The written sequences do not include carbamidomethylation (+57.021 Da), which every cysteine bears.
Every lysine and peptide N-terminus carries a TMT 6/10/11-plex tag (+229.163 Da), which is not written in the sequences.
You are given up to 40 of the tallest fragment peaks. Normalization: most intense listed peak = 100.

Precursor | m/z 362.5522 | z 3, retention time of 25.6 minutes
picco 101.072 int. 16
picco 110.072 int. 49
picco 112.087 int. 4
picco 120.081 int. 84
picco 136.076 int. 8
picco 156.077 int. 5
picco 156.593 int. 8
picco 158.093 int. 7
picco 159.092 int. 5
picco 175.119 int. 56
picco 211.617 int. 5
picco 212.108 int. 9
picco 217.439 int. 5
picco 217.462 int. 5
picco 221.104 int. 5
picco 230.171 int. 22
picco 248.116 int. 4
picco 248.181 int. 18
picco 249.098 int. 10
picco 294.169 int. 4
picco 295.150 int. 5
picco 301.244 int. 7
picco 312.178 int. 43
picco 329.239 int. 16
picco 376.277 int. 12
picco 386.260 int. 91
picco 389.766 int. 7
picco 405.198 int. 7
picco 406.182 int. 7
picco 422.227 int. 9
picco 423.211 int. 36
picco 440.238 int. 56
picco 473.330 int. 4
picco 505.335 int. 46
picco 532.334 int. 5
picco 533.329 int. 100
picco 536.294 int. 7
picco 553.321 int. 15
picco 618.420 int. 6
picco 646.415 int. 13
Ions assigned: y1 = 175.119; y2 = 312.178; y2^2 = 156.593; y3 = 440.238; y4 = 553.321; b1 = 329.239; b2 = 386.260; b3 = 533.329; b4 = 646.415; y1-17 = 158.093; y2-18 = 294.169; y2-17 = 295.150; y3-18 = 422.227; y3-17 = 423.211; y3-17^2 = 212.108; y4-17 = 536.294; a1 = 301.244; a3 = 505.335; a4 = 618.420; immonium Q = 101.072; immonium H = 110.072; immonium R-17 = 112.087; immonium F = 120.081; whole tag = 230.171
Sequences that fit:
  VGFLQHR (firm, 99%)
Monoisotopic mass: 1084.6345 Da; Precursor error: +0.3 ppm; Intensity explained: 86%; Bonds covered: 6 of 6; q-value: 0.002; Residues whose order the peaks leave open: none

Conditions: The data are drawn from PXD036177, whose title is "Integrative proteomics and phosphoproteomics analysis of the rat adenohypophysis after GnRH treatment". Sample origin: Rattus norvegicus. Sample details: material: adenohypophysis; multiplexed conditions: negative control and GnRH (gonadorelin) treated. The peptides result from digestion with trypsin. Measured on Q Exactive HF (HCD).